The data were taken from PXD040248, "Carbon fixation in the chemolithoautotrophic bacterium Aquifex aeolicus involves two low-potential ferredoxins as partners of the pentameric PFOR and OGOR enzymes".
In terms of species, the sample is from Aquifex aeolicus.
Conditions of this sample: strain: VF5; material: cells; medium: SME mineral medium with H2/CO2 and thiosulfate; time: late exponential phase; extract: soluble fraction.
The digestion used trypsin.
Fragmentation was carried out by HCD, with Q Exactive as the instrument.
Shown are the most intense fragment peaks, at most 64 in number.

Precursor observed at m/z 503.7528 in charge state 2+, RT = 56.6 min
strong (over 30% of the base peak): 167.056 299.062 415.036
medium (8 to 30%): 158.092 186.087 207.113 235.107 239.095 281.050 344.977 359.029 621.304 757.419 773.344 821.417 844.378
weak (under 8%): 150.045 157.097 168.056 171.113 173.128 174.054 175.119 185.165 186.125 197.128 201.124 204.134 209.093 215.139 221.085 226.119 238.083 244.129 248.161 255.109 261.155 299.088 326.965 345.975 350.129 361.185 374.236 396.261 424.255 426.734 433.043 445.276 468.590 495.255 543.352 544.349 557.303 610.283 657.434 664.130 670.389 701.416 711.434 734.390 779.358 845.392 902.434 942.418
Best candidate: NASLGEM[Oxidation]IR, 90%
PTMs: oxidation on M7 | Elemental formula: C40H71N13O15S | Share of listed intensity explained: 18% | Measured neutral mass: 1005.491 Da | Order not shown by the fragments: N1-A2, G5-I8
Identified fragments:
158.09	a2
175.12	y1
186.09	b2
255.11	b3-H2O
557.30	y5-CH4SO
621.30	y5
670.39	y6-CH4SO
734.39	y6
757.42	y7-CH4SO
821.42	y7